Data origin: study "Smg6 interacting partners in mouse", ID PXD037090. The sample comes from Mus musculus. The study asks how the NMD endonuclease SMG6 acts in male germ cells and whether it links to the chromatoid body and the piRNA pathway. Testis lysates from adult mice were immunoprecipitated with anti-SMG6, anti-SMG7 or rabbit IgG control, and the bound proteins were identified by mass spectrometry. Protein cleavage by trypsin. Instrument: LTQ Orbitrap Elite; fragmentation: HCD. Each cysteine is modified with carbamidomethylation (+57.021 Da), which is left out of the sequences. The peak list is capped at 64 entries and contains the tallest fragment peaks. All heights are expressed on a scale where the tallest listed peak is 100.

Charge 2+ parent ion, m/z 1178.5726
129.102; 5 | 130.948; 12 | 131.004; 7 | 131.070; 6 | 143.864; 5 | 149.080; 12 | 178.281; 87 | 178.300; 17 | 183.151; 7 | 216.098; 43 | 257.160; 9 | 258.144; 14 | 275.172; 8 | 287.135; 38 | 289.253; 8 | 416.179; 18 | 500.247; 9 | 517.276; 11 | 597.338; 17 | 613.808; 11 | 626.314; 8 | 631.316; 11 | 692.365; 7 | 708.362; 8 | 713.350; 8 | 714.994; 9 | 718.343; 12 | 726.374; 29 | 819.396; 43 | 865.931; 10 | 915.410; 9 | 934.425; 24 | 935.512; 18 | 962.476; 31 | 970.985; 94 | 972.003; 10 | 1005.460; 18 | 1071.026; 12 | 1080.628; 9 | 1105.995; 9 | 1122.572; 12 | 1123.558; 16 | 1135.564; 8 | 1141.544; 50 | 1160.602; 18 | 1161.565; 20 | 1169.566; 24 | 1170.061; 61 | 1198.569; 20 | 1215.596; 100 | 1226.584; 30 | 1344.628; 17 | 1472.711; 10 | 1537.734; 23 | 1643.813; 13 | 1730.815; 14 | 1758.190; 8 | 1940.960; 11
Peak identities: 275.172 is y2 | 517.276 is y4 | 631.316 is y5 | 718.343 is y6 | 819.396 is y7 | 934.425 is y8 | 1005.460 is y9 | 1215.596 is y11 | 1344.628 is y12 | 1472.711 is y13 | 1643.813 is y15 | 1730.815 is y16 | 865.931 is y16++ | 1940.960 is y18 | 970.985 is y18++ | 1071.026 is y20++ | 216.098 is b2 | 287.135 is b3 | 416.179 is b4 | 626.314 is b6 | 713.350 is b7 | 1141.544 is b11 | 1537.734 is b15 | 129.102 is y1-H2O | 257.160 is y2-H2O | 258.144 is y2-NH3 | 500.247 is y4-NH3 | 1198.569 is y11-NH3 | 962.476 is y18-NH3++ | 1123.558 is b11-H2O | 1169.566 is p-H2O++ | 1170.061 is p-NH3++ | 597.338 is int PLSGNK
Candidates, best first: {"SQAEPLSGNKEPLADTSNNQQK": "99%"}
Modifications: none; Formula: C96H158N30O39; Monoisotopic mass: 2355.1302 Da; Error: +0.2 ppm; Share of listed intensity explained: 68%; Backbone bonds with an ion: 15 of 21; Source protein: YLP motif-containing protein 1 (Ylpm1, D3YWX2); Organism: Mus musculus; Observed mass: 2355.131 Da